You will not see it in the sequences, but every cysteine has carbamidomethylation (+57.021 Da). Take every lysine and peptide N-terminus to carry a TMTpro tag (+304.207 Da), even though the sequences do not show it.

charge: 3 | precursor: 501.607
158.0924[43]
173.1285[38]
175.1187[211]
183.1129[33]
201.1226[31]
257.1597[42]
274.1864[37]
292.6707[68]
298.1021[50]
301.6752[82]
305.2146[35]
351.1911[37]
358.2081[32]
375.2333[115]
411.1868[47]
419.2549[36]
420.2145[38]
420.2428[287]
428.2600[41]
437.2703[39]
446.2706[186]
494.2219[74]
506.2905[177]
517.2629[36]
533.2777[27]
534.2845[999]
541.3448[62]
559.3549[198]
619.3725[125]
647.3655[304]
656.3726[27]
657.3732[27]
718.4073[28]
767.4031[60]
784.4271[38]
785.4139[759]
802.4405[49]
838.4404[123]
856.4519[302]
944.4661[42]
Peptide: DNLAQ(-17.03)DLATVR
Match confidence: more likely than not
Neutral mass: 1501.799 Da
Assignments:
- 158.0924: y1-NH3
- 173.1285: int TV-CO
- 175.1187: y1
- 183.1129: int TV-H2O
- 201.1226: int TV
- 257.1597: y2-NH3
- 274.1864: y2
- 298.1021: int AQ(-17.03)D
- 305.2146: whole tag
- 358.2081: y3-NH3
- 375.2333: y3
- 411.1868: int LAQ(-17.03)D
- 420.2145: y8-NH3 2+
- 420.2428: b1
- 428.2600: y4-H2O
- 446.2706: y4
- 506.2905: a2
- 517.2629: b2-NH3
- 534.2845: b2
- 541.3448: y5-H2O
- 559.3549: y5
- 619.3725: a3
- 647.3655: b3
- 656.3726: y6-H2O
- 718.4073: b4
- 767.4031: y7-H2O
- 785.4139: y7
- 838.4404: y8-H2O
- 856.4519: y8
- 944.4661: b6

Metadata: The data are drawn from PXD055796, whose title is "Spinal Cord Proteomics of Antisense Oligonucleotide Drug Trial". The sample comes from Homo sapiens. Recorded for this sample: run type: fraction series; material: spinal cord tissue; extract: high-pH reversed-phase peptide fraction; fraction: 58. The proteins were cleaved with trypsin. The mass spectrometer used was Orbitrap Astral, with HCD as the fragmentation method.